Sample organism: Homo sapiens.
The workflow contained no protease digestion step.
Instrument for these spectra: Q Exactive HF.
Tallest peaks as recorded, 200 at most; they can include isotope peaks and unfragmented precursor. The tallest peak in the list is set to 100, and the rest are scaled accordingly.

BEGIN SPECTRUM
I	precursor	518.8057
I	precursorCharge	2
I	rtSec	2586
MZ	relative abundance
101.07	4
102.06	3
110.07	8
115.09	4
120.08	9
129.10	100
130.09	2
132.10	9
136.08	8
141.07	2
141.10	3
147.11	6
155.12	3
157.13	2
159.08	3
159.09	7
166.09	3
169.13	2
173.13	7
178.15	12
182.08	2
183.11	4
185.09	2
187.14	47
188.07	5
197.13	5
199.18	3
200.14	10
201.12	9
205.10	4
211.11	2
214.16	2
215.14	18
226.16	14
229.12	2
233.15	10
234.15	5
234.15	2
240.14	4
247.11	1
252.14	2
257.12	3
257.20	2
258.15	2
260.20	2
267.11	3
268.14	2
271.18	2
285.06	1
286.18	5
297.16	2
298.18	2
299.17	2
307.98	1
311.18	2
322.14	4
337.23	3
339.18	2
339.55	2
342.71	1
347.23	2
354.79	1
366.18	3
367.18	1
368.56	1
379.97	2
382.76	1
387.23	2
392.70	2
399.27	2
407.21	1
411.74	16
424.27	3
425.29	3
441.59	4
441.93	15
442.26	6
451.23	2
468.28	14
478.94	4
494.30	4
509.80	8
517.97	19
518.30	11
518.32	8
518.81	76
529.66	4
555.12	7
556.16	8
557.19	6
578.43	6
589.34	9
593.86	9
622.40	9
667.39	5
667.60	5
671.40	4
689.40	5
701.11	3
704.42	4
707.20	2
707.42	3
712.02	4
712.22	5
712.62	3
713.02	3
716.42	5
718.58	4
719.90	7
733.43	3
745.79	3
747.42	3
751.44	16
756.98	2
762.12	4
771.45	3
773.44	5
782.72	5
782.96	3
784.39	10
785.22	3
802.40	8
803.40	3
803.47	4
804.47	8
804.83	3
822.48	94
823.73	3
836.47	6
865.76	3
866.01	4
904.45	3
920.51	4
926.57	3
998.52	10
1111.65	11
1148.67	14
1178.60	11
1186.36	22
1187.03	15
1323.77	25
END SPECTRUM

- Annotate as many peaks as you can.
  - immonium E, 102.06
- immonium F, 120.08
- y1-H2O, 129.10
- y1-NH3, 130.09
- y1, 147.11
- a2, 187.14
- b2-H2O, 197.13
- b2, 215.14
- y2, 234.15
- b3, 286.18
- y3, 347.23
- y7^2, 411.74
- y8^2, 468.28
- y4, 494.30
- parent-H2O^2, 509.80
- int EKFL, 518.30
- parent^2, 518.81
- y5, 622.40
- y6-H2O, 733.43
- y6, 751.44
- b7, 803.47
- y7-H2O, 804.47
- y7, 822.48

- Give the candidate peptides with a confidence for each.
  * TLAEKFLSK, probability 99%

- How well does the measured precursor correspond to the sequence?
  Error +0.4 ppm vs. calculated m/z 518.8055.

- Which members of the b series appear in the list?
  b2, b3 and b7.

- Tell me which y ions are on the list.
  y1, y2, y3, y4, y5, y6, y7 and y8.